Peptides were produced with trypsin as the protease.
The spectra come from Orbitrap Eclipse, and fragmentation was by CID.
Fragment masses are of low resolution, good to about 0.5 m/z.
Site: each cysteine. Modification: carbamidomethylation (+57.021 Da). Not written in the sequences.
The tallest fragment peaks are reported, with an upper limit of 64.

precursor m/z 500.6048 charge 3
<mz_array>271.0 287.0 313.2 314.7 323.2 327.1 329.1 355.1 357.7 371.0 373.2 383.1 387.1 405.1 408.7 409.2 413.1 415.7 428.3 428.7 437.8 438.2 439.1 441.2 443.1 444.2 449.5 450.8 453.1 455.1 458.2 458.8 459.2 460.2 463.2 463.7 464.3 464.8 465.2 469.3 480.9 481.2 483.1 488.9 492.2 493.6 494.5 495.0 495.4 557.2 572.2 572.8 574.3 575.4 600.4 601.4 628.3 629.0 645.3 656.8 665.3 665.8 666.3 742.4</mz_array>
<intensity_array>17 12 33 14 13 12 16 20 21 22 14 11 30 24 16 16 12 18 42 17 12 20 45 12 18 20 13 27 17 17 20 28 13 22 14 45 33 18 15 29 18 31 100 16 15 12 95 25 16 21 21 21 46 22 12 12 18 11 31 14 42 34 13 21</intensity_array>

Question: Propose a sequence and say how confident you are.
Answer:
#1 GLQAVMAALANGEVR, 99%

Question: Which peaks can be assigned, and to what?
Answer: b9++ at 428.3, y9++ at 450.8, y4 at 460.2, b10++ at 463.7, b5 at 469.3, parent-H2O+++ at 494.5, y5 at 574.3, y5 isotope at 575.4, b6 at 600.4, y6-NH3 at 628.3, y6 at 645.3, y13++ at 665.3, b8 at 742.4

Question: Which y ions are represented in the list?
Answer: y4, y5, y6, y9 and y13.

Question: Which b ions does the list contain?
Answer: b5, b6, b8, b9 and b10.

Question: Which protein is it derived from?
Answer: BBSome complex member BBS1 (Bbs1, Q3V3N7), residues 342 to 356.